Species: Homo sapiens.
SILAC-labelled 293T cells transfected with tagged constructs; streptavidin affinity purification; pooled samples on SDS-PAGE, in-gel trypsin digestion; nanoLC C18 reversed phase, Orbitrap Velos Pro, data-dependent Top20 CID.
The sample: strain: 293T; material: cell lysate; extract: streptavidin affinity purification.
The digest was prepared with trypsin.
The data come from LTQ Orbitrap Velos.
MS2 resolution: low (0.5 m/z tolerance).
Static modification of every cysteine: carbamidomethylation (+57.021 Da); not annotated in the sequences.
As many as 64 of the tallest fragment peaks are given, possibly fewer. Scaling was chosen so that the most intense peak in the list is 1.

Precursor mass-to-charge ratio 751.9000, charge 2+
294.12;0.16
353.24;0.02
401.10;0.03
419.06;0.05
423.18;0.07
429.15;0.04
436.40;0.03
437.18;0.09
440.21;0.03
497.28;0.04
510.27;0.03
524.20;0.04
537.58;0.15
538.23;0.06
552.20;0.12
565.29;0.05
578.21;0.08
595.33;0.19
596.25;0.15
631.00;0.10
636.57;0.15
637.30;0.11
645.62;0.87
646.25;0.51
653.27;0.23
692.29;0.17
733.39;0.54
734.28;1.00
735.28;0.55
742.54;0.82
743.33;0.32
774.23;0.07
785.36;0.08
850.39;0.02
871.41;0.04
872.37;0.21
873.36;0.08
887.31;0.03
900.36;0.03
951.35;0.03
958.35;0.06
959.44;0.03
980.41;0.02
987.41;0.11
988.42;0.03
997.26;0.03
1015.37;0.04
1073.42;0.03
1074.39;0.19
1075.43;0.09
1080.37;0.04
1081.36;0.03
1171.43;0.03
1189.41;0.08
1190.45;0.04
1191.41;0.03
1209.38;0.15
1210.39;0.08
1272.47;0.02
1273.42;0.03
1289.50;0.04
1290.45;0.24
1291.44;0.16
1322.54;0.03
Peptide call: IVTDSDSK[Label:2H(4)]TEELR[Label:13C(6)] (confidence 99%)
Chemical formula: C55[13C]6H101[2H]4N17O26; Backbone bonds with an ion: 11 of 12; Protein match: STE20-like serine/threonine-protein kinase (SLK, Q9H2G2); Location: 812-824; Organism: Homo sapiens; Neutral mass: 1501.785 Da; Stretches of unproven order: I1-V2
Annotation:
- y2, 294.12
- y3, 423.18
- y4, 552.20
- y5, 653.27
- y6, 785.36
- y7, 872.37
- y7²⁺, 437.18
- y8, 987.41
- y9, 1074.39
- y9²⁺, 537.58
- y10, 1189.41
- y10²⁺, 595.33
- y11, 1290.45
- y11²⁺, 645.62
- b4, 429.15
- b8, 850.39
- b9, 951.35
- b10, 1080.37
- b11, 1209.38
- b12, 1322.54
- y10-H2O, 1171.43
- y11-H2O, 1272.47
- y11-NH3, 1273.42
- a4, 401.10
- p-H2O²⁺, 742.54
- y7 iso1, 873.36
- y8 iso1, 988.42
- y9 iso1, 1075.43
- b10 iso1, 1081.36
- y10 iso1, 1190.45
- b11 iso1, 1210.39
- y11 iso1, 1291.44